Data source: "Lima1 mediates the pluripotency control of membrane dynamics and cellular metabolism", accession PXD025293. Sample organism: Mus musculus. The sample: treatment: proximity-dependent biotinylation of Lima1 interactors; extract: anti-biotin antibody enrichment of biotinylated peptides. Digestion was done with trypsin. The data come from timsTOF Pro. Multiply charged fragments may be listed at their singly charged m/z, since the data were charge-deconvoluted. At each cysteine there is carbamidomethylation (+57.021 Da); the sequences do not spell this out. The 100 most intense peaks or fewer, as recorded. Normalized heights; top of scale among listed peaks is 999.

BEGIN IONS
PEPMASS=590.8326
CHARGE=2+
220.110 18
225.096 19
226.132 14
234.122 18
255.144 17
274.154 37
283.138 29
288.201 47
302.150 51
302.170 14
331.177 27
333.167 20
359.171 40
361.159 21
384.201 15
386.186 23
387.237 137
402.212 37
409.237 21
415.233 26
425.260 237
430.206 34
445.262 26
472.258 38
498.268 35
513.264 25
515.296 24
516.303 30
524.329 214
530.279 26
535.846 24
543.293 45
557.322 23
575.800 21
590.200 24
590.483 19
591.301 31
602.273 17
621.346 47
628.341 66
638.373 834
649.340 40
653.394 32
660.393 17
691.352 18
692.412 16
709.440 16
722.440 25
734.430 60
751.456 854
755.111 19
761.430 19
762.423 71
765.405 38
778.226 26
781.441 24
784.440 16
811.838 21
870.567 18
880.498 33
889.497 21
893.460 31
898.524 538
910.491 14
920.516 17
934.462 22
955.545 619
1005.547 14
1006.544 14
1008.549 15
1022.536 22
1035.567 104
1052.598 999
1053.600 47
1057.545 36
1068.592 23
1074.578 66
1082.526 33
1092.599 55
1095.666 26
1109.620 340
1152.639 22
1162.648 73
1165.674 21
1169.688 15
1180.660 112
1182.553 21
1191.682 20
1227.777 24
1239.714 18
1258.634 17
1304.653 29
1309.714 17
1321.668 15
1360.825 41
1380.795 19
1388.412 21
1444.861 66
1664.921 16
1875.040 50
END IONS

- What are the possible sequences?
  AGPGFINVHLR (almost certain, 99%)

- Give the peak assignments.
  255.144 → a4
283.138 → b4
288.201 → y2
302.150 → int. PGF
359.171 → int. GPGF
402.212 → a5
415.233 → int. PGFI
425.260 → y3
430.206 → b5
515.296 → a6
524.329 → y4
543.293 → b6
621.346 → y5-17
628.341 → int. PGFINV
638.373 → y5
734.430 → y6-17
751.456 → y6
893.460 → b9
898.524 → y7
955.545 → y8
1035.567 → y9-17
1052.598 → y9
1053.600 → y9 isotope
1092.599 → y10-17
1109.620 → y10
1180.660 → prec

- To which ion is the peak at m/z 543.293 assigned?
  Identity of m/z 543.293: b6 - the first 6 residues (AGPGFI), charge 1+.

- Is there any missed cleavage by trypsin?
  No missed cleavages.